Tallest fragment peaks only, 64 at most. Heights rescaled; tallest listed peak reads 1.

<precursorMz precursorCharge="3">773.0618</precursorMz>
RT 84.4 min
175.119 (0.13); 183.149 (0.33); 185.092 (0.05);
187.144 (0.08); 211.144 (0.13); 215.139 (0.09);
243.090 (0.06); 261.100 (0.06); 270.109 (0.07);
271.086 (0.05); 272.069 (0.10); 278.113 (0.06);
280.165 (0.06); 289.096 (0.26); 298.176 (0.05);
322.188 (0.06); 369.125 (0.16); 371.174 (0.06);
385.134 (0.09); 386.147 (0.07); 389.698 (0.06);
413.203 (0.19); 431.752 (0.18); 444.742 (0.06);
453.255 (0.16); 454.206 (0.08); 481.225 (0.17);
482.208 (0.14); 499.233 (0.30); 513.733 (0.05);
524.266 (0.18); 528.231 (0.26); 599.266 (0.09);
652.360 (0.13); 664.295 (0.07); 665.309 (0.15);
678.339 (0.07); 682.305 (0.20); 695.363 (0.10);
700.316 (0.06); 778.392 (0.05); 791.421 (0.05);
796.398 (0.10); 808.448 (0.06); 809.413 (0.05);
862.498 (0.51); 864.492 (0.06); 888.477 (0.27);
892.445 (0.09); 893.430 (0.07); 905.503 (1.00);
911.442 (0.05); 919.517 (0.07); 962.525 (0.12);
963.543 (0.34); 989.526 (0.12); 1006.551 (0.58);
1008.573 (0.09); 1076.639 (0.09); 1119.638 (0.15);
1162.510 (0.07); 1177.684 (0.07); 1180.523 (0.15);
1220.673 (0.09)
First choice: QC[Carbamidomethyl]PLPSIDDATITPIK[Carbamyl]AMFR - 90%
Theoretical neutral mass: 2316.1606 Da | Matched intensity: 70% | Bond coverage: 13 of 19 | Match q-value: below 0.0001 | Protein: Sushi, von Willebrand factor type A, EGF and pentraxin domain-containing protein 1 (DPMN_153624, A0A9D4J685) | Taxon: Dreissena polymorpha | Observed mass: 2316.164 Da | Residues whose order the peaks leave open: Q1-C2, P5-I7, D8-A10, A17-M18
Fragment annotation: 175.119 (y1), 183.149 (internal PL-CO), 185.092 (internal PS), 187.144 (internal TI-CO), 211.144 (internal PL), 215.139 (internal TI), 261.100 (a2), 271.086 (b2-H2O), 272.069 (b2-NH3), 280.165 (internal LPS-H2O), 289.096 (b2), 298.176 (internal LPS), 322.188 (y2), 369.125 (b3-NH3), 371.174 (internal C[Carbamidomethyl]PL), 386.147 (b3), 413.203 (internal PSID), 444.742 (y7-NH3^2), 453.255 (y7^2), 481.225 (b4-H2O), 482.208 (b4-NH3), 499.233 (b4), 524.266 (y4), 528.231 (internal PSIDD), 599.266 (internal PSIDDA), 665.309 (b6-H2O), 678.339 (y5-NH3), 695.363 (y5), 778.392 (b7-H2O), 791.421 (y6-NH3), 796.398 (b7), 808.448 (y6), 809.413 (y14-NH3^2), 888.477 (y7-NH3), 905.503 (y7), 989.526 (y8-NH3), 1006.551 (y8), 1119.638 (y9), 1180.523 (b11-H2O), 1220.673 (y10)

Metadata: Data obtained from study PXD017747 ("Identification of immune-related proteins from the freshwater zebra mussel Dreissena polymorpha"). The sample was prepared from Dreissena polymorpha. The peptides come from proteins digested with trypsin. What were the spectra measured on? Q Exactive HF.